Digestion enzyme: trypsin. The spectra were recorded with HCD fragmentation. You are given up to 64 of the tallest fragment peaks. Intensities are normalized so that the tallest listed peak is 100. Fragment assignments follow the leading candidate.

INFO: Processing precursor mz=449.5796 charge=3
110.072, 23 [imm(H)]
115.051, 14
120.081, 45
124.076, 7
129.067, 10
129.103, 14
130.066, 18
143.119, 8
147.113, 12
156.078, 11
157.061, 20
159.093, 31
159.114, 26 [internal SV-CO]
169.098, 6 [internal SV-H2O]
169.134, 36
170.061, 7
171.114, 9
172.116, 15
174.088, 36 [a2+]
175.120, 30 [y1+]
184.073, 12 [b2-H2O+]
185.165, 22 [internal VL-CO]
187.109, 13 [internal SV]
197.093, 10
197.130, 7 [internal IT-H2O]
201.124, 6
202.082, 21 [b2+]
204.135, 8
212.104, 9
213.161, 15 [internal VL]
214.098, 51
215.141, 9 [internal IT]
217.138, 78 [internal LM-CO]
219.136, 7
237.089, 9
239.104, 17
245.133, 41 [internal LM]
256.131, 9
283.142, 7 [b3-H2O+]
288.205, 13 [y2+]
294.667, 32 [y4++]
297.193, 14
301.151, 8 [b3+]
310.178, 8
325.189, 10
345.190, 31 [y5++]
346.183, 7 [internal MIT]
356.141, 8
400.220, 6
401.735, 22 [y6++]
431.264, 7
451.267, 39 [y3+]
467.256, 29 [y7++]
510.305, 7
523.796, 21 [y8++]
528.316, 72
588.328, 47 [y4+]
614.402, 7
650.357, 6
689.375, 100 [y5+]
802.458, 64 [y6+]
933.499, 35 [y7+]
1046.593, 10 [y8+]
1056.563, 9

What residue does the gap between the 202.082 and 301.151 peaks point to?
The gap comes to 99.069. The residue that fits is valine (V), residue mass 99.068.

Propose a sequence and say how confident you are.
NSVLMITHYLR (very high)

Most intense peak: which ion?
Identity of m/z 689.375: y5+ - the last 5 residues (THYLR), charge 1+.

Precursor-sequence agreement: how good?
Theoretical m/z 449.5798; mass error -0.5 ppm.

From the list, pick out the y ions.
y1, y2, y3, y4, y5, y6, y7 and y8.

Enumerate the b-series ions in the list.
b2 and b3.